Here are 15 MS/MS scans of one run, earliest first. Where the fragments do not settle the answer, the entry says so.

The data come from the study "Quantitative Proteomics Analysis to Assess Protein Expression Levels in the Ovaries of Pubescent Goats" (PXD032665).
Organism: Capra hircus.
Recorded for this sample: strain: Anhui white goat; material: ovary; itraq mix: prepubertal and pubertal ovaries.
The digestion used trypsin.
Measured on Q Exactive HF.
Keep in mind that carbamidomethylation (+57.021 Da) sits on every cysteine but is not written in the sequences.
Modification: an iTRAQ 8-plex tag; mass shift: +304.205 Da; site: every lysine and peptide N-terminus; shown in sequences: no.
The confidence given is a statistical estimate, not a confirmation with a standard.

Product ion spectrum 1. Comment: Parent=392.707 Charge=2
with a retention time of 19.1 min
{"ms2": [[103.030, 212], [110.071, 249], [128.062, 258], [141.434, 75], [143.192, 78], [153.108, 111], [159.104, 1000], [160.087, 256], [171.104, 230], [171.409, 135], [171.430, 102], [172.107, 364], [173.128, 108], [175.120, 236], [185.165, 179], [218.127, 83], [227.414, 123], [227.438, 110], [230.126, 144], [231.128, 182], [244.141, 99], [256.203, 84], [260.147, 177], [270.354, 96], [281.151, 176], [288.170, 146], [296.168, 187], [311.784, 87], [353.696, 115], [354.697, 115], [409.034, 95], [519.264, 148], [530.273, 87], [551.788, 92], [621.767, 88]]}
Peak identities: -
Ranked matches: no reliable match

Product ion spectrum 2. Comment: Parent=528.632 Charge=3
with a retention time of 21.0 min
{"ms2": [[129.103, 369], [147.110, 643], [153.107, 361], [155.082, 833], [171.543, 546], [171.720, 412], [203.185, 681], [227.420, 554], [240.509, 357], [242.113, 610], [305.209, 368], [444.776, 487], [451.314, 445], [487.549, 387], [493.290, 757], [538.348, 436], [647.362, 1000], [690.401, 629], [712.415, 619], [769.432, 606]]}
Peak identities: 451.314 (y1), 538.348 (y2), 712.415 (y4), 769.432 (y5), 493.290 (b2), 647.362 (b4), 242.113 (int(SPG)), 305.209 (whole tag)
Ranked matches:
#1 TSPGAPGSSSK, probability 0.95

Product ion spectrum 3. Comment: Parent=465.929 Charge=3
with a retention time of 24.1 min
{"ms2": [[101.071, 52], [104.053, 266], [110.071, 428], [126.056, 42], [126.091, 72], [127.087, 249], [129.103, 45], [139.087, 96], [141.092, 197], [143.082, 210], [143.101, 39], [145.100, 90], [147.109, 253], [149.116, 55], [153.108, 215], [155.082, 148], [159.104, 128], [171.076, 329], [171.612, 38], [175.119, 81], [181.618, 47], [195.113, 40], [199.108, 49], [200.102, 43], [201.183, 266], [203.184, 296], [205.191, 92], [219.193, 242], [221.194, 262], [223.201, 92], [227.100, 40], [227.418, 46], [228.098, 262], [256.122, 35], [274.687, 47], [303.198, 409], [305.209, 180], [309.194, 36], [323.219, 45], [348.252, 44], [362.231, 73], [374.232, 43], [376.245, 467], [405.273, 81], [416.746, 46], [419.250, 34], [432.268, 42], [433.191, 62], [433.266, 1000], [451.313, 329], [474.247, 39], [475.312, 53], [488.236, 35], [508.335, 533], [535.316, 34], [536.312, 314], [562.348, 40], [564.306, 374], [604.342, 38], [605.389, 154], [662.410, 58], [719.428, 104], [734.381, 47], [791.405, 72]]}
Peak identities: 451.313 (y1), 508.335 (y2), 605.389 (y3), 303.198 (y3(2+)), 662.410 (y4), 719.428 (y5), 416.746 (y6(2+)), 376.245 (b1), 433.266 (b2), 564.306 (b3), 734.381 (b5), 791.405 (b6), 348.252 (a1), 405.273 (a2), 536.312 (a3), 127.087 (int(GP-CO)), 143.082 (int(P[Oxidation]G-CO)), 155.082 (int(GP)), 171.076 (int(P[Oxidation]G)), 104.053 (immonium M), 305.209 (whole tag)
Ranked matches:
#1 AGMP[Oxidation]GGPGK, probability 0.65
#2 AGM[Oxidation]PGGPGK, probability 0.15
These differ only in where the modification sits.

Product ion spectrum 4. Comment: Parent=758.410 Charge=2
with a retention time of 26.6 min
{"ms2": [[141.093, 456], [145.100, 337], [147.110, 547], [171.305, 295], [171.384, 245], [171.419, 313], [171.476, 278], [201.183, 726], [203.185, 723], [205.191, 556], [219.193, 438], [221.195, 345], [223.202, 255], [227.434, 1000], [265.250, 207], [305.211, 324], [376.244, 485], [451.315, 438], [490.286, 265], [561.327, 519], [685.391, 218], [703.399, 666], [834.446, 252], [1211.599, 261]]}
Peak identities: 451.315 (y1), 376.244 (b1), 490.286 (b2), 561.327 (b3), 703.399 (b5), 834.446 (b6), 685.391 (b5-H2O), 305.211 (whole tag)
Ranked matches:
#1 ANAAAMCAK, probability 0.90

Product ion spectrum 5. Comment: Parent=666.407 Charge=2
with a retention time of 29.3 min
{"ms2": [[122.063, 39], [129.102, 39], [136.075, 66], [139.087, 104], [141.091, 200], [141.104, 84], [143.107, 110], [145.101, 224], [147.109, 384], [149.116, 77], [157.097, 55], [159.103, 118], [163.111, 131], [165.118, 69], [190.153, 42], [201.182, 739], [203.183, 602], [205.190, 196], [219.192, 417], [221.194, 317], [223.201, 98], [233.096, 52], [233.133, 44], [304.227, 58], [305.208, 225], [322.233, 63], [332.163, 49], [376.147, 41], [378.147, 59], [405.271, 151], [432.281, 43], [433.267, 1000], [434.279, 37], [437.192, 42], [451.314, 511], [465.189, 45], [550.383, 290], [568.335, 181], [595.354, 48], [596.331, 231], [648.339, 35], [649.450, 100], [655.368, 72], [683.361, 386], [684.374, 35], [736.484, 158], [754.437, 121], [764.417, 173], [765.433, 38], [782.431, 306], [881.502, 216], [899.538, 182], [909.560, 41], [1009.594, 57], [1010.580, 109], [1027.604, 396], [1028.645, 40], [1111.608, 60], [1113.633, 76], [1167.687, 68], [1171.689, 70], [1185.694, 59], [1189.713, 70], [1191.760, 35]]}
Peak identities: 451.314 (y1), 550.383 (y2), 649.450 (y3), 736.484 (y4), 596.331 (b3), 683.361 (b4), 782.431 (b5), 881.502 (b6), 764.417 (b5-H2O), 568.335 (a3), 655.368 (a4), 754.437 (a5), 305.208 (whole tag)
Ranked matches:
#1 SFGSVVK, probability 0.45

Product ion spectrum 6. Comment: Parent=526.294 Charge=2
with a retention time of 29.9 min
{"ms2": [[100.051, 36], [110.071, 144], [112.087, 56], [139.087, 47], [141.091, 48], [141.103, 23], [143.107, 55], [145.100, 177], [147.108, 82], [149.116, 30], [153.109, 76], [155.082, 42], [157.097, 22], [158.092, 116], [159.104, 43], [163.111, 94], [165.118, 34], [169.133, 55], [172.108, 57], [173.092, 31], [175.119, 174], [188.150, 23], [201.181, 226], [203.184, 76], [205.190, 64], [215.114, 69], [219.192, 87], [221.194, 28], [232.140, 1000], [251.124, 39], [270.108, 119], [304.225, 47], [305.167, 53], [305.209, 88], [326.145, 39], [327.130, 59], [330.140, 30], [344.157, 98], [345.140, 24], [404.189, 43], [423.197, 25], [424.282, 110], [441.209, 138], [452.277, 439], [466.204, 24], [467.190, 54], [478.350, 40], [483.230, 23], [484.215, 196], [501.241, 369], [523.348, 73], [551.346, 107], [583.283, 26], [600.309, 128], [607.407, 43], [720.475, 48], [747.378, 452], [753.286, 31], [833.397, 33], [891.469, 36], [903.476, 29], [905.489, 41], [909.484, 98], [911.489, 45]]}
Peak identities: 175.119 (y1), 232.140 (y2), 404.189 (y4), 501.241 (y5), 251.124 (y5(2+)), 600.309 (y6), 452.277 (b1), 551.346 (b2), 158.092 (y1-NH3), 215.114 (y2-NH3), 330.140 (y3-NH3), 483.230 (y5-H2O), 484.215 (y5-NH3), 583.283 (y6-NH3), 424.282 (a1), 523.348 (a2), 155.082 (int(PG)), 270.108 (int(PGD)), 327.130 (int(PGDG)), 112.087 (immonium R-NH3), 305.209 (whole tag)
Ranked matches:
#1 FVPGDGR, probability 0.70

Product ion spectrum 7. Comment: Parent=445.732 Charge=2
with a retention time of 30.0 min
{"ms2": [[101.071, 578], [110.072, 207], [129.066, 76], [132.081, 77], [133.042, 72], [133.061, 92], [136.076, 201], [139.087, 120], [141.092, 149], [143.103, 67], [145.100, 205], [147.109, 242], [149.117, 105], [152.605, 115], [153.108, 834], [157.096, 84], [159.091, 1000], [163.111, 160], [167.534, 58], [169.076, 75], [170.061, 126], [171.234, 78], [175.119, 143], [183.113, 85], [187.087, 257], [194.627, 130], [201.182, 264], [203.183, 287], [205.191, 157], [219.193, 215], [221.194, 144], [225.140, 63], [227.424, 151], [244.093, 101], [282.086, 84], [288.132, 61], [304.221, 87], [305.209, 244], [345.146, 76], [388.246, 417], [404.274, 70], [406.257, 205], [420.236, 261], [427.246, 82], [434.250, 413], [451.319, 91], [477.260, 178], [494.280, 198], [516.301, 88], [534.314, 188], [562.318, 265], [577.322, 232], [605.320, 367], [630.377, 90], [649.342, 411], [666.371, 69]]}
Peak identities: -
Ranked matches: no reliable match

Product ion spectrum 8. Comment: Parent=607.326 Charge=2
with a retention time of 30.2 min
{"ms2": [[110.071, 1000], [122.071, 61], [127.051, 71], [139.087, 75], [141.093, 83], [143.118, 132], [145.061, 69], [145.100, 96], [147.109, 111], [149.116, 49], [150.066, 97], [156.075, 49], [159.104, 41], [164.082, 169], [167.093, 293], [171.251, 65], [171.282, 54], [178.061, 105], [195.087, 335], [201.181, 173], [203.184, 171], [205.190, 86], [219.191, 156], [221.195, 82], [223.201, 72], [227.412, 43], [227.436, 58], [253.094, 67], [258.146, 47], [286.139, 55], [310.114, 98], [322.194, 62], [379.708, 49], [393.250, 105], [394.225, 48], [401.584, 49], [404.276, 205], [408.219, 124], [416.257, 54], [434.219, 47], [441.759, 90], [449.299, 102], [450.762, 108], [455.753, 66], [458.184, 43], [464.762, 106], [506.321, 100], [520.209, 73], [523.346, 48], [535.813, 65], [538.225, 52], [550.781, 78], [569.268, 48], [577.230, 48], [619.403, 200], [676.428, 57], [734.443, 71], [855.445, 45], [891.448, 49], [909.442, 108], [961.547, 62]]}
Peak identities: -
Ranked matches: unassigned

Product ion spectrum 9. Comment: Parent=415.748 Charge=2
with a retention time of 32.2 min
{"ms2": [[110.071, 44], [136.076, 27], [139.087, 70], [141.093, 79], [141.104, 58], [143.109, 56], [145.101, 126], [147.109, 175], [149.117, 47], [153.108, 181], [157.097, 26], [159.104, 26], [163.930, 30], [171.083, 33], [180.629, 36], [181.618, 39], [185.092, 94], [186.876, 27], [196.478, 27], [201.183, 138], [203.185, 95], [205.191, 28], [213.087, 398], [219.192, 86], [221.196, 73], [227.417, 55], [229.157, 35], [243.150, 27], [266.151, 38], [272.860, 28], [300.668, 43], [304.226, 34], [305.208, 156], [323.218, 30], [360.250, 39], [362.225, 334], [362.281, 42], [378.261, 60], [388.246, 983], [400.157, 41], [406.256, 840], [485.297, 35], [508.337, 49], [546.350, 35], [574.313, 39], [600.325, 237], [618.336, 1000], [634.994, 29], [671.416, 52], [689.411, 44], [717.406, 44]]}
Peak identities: -
Ranked matches: none found

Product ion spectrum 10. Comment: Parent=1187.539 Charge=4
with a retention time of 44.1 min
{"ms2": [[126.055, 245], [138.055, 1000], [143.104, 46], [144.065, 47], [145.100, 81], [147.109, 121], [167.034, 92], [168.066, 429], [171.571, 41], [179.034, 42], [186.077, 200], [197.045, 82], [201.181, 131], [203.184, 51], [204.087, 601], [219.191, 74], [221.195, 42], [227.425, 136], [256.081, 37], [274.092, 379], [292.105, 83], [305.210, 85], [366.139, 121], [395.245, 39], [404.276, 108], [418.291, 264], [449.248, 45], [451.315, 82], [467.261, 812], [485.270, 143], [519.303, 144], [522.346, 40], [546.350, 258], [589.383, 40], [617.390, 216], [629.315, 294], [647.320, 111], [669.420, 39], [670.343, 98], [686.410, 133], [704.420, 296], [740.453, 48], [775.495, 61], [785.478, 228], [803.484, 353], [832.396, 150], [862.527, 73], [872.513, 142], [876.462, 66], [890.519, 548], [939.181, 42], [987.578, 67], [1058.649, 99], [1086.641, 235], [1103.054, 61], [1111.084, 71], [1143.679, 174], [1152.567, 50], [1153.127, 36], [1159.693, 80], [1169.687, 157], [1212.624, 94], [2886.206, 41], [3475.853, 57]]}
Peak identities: -
Ranked matches: no confident match

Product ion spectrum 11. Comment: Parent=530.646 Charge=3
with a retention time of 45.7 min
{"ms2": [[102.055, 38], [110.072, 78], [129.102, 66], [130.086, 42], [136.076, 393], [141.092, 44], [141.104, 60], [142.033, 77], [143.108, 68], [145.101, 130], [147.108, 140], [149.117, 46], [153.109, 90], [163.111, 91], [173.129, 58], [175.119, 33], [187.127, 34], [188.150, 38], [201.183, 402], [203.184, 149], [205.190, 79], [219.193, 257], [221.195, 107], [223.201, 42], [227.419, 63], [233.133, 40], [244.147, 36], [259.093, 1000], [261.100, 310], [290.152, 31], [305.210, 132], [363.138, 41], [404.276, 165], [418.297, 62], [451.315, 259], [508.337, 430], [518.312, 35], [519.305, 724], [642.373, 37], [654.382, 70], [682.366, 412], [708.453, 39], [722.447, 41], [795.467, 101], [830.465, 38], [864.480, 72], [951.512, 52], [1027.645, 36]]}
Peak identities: 451.315 (y1), 508.337 (y2), 708.453 (y4), 404.276 (b1), 519.305 (b2), 682.366 (b3), 864.480 (b5-H2O), 951.512 (b6-H2O), 795.467 (p(2+)), 136.076 (immonium Y), 305.210 (whole tag)
Ranked matches:
#1 VDYLSSLGK, probability 0.95

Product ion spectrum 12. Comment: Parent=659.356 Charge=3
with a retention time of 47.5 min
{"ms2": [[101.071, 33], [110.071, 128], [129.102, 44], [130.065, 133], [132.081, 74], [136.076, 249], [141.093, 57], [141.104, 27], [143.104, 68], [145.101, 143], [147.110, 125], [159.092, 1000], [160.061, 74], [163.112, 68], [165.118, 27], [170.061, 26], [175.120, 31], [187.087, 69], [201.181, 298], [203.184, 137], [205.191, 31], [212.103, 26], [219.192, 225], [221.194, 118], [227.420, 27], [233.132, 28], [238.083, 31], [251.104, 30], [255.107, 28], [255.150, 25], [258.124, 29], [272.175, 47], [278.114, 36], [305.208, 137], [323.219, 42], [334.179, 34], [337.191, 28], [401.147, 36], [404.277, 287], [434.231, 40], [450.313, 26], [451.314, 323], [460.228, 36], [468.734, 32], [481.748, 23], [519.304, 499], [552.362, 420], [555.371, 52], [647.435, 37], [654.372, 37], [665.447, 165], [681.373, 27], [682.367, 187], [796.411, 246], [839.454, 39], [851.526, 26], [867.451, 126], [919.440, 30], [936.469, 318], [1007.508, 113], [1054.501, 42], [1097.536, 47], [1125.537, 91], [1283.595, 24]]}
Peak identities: -
Ranked matches: no peptide assigned

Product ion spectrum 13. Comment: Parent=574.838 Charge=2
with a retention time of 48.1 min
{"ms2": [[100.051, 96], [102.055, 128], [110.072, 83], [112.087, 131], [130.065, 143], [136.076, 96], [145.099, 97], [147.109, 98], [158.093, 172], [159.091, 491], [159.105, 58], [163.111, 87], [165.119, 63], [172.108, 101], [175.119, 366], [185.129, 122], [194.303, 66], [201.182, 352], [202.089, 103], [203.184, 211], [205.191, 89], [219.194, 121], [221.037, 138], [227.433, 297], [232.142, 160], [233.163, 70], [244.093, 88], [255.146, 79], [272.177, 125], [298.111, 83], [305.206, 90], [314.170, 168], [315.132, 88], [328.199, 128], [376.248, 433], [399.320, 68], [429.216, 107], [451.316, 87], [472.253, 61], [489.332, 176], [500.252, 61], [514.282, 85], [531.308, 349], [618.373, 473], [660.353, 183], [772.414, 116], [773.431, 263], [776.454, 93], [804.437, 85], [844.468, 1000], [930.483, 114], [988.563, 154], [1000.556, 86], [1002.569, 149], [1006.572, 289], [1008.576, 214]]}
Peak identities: 175.119 (y1), 531.308 (y4), 660.353 (y5), 773.431 (y6), 376.248 (b1), 489.332 (b2), 618.373 (b3), 158.093 (y1-NH3), 514.282 (y4-NH3), 314.170 (int(LEA)), 102.055 (immonium E), 112.087 (immonium R-NH3)
Ranked matches:
#1 ALEARER, probability 0.35

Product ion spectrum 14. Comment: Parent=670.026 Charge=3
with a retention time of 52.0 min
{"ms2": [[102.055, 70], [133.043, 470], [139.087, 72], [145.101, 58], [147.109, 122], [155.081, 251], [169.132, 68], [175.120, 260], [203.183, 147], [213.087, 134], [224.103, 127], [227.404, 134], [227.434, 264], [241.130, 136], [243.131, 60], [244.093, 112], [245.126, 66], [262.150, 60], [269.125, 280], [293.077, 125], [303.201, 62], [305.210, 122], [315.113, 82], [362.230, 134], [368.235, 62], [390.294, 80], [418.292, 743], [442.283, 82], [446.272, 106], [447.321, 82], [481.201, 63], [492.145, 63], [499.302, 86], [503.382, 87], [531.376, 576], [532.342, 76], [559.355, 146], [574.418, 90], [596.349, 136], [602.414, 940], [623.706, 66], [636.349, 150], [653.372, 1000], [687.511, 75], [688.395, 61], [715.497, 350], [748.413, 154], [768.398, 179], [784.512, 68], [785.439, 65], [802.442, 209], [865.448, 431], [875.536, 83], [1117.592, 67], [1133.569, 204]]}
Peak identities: 175.120 (y1), 442.283 (y4), 499.302 (y5), 596.349 (y6), 653.372 (y7), 768.398 (y8), 865.448 (y9), 1133.569 (y12), 418.292 (b1), 531.376 (b2), 602.414 (b3), 715.497 (b4), 875.536 (b5), 368.235 (y3-NH3), 636.349 (y7-NH3), 390.294 (a1), 503.382 (a2), 574.418 (a3), 155.081 (int(PG)), 213.087 (int(PD)), 269.125 (int(PGN)), 315.113 (int(CPG)), 481.201 (int(PGNPD)), 133.043 (immonium C(cam)), 305.210 (whole tag)
Ranked matches:
#1 LLALCPGNPDGPGGPLR, probability 0.90
Likely also present: GLGTDEDTLNEILASR, 3+, precursor 670.02. Ions: 262.150 (y2), 446.272 (y4), 559.355 (y5), 688.395 (y6), 748.413 (b5), 802.442 (y7)

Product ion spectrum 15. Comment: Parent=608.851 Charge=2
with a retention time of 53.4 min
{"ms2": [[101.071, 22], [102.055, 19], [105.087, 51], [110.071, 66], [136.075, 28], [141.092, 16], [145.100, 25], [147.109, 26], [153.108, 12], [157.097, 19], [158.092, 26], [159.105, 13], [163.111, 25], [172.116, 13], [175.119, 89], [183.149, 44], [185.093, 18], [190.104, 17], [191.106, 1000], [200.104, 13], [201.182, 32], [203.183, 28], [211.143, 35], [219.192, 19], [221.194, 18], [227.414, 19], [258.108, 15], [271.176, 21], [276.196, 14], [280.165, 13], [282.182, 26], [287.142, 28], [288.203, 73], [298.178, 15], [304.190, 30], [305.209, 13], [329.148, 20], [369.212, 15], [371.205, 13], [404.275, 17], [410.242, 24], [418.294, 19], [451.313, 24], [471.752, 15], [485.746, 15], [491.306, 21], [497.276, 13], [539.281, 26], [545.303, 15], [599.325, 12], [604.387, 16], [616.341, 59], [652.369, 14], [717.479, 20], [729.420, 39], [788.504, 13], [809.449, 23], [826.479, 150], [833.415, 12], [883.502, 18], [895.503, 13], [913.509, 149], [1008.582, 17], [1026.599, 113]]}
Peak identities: -
Ranked matches: not identified